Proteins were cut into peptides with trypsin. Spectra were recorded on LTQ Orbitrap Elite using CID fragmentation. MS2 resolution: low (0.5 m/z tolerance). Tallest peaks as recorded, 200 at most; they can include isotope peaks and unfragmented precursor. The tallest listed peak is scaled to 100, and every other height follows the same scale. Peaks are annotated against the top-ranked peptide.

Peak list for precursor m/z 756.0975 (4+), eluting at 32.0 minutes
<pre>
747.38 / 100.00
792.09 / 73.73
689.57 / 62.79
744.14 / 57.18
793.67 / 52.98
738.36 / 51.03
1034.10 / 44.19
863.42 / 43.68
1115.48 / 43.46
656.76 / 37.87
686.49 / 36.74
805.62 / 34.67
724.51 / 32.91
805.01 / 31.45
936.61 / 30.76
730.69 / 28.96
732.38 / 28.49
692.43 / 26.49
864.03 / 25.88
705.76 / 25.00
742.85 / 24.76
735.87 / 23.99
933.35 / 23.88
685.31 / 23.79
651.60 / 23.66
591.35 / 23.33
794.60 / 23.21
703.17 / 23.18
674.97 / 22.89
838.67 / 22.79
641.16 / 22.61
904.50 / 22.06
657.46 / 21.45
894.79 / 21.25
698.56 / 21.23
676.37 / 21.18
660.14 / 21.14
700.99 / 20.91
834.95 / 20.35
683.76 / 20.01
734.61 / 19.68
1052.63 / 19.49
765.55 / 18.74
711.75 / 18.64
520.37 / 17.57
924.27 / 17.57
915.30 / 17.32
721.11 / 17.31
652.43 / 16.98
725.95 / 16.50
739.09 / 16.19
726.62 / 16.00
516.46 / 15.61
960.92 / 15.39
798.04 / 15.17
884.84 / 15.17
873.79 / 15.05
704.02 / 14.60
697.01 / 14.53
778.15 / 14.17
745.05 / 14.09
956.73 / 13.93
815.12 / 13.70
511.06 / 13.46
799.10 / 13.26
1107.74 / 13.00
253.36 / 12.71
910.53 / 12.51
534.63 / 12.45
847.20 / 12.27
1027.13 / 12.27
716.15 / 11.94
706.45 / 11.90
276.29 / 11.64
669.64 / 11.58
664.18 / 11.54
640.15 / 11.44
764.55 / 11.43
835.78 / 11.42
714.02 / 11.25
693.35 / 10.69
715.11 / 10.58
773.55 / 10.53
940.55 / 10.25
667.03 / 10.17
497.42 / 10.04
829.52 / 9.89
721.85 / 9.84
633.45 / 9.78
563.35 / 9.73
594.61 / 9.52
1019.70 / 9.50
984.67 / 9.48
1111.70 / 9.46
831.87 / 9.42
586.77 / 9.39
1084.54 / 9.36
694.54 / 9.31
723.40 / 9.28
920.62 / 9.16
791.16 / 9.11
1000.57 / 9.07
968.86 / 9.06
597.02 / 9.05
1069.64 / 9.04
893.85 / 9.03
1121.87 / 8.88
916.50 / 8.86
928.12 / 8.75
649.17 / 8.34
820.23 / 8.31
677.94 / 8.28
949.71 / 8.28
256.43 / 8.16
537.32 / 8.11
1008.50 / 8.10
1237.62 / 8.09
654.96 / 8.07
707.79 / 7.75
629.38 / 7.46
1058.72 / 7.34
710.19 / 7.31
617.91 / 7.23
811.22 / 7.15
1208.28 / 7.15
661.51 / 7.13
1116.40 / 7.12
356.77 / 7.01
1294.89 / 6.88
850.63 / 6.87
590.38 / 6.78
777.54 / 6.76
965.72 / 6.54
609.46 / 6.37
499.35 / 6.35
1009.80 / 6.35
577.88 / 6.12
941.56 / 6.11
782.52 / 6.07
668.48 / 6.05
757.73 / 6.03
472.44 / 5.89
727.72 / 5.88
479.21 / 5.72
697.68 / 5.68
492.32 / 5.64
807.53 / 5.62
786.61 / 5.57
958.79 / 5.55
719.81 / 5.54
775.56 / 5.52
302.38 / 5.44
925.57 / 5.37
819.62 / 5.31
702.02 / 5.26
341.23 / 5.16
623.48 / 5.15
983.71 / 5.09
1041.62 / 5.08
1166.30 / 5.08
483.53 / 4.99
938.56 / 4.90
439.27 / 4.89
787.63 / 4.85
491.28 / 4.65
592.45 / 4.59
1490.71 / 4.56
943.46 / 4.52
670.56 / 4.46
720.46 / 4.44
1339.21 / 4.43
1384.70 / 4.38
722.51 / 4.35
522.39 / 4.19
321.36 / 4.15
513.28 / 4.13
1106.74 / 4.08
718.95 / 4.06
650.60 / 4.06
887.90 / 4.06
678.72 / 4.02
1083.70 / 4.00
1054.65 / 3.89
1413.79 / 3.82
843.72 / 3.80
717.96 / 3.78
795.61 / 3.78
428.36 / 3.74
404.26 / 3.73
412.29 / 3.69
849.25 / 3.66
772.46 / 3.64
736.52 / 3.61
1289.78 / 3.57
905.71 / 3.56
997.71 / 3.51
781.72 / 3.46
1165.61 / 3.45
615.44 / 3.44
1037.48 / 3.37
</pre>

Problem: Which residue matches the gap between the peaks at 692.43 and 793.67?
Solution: The residue matching the gap of 101.24 is threonine (T), residue mass 101.05.

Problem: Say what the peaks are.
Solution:
y2+	276.29
y4+	520.37
y6+	692.43
y7+	793.67
y9+	1084.54
y14++	807.53
y16++	920.62
y17++	984.67
y18++	1041.62
y23++	1339.21
b4+	492.32
b8+	940.55
b15++	863.42
b18+++	689.57
b19++	1115.48
b19+++	744.14
b9-NH3+	1037.48
y5+ or b5+	591.35
y17+++ or b11++	656.76
y6+ M+1	693.35
y7+ M+1	794.60
b8+ M+1	941.56

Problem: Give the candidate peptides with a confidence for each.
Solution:
1) SQEM[Oxidation]VHLVNKEPSETPDQYTTADETR (prob. 0.95)

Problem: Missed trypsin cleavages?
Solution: 1 left uncut: after K10.